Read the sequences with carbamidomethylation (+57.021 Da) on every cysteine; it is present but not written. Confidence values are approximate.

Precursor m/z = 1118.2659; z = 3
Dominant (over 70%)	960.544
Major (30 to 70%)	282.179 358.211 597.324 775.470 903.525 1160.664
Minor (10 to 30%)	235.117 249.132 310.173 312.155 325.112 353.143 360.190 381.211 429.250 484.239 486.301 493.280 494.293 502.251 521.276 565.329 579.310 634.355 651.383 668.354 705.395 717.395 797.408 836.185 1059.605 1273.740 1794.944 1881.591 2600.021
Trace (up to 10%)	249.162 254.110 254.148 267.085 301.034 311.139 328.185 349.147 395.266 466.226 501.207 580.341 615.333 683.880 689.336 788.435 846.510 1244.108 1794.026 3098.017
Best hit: ATVETIAESTTDGVIAPLFYLTVGGAPLALAYK - 90%
Monoisotopic mass: 3351.7854 Da
Share of listed intensity explained: 64%
Backbone bonds with an ion: 14 of 32
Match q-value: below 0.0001
Taxon: Nitrospira moscoviensis
Order not shown by the fragments: A1-T5, A7-A16, P17-Y20, P27-L28, Y32-K33
Peak assignments: [(254.15, "b3-H2O"), (282.18, "IAP internal"), (310.17, "y2"), (311.14, "FY internal"), (358.21, "PLF internal"), (381.21, "y3"), (395.27, "IAPL internal"), (429.25, "APLF internal"), (484.24, "b5-H2O"), (494.29, "y4"), (502.25, "b5"), (521.28, "PLFY internal"), (565.33, "y5"), (597.32, "b6-H2O"), (615.33, "b6"), (634.36, "PLFYL internal"), (668.35, "b7-H2O"), (775.47, "y7"), (797.41, "b8-H2O"), (846.51, "y8"), (903.53, "y9"), (960.54, "y10"), (1059.61, "y11"), (1160.66, "y12"), (1273.74, "y13"), (1794.03, "y17")]

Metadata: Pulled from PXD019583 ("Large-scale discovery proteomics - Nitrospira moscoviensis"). The sample was taken from Nitrospira moscoviensis. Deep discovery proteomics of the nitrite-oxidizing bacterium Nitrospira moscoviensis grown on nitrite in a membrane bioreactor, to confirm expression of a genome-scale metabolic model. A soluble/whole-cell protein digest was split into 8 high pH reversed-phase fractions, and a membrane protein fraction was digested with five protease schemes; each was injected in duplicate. Experimental condition: run type: fraction series; strain: M-1; genome: NZ_CP011801.1; material: cells; medium: NOB mineral salts medium with nitrite; setting: membrane bioreactor, steady state; extract: soluble protein fraction, high pH reversed-phase fractionated; fraction: high pH fraction 8. Cleavage enzyme: trypsin. Measured on Q Exactive.